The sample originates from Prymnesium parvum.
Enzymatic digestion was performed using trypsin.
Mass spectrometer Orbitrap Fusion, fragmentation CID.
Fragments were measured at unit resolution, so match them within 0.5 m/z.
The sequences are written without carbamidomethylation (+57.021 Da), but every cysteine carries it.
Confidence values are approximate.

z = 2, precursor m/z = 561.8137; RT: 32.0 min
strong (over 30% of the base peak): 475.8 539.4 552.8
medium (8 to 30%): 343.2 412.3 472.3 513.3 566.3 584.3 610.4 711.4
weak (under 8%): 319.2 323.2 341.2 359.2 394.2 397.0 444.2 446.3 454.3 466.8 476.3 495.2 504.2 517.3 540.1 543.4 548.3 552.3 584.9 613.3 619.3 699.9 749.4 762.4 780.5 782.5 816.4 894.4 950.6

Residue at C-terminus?
Arginine [R].

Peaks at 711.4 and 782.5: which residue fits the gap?
Here the gap is 71.1, a match for alanine (A) with its residue mass of 71.0.

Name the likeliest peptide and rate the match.
ATPAATAPVPAR [99%]

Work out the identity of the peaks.
y3 = 343.2, y5 = 539.4, y6 = 610.4, y7 = 711.4, y8 = 782.5, y10 = 950.6, y10++ = 475.8, b4 = 341.2, b5 = 412.3, b6 = 513.3, b7 = 584.3, b9 = 780.5, y10-H2O++ = 466.8, b4-H2O = 323.2, b5-H2O = 394.2, b6-H2O = 495.2, b7-H2O = 566.3, precursor-H2O++ = 552.8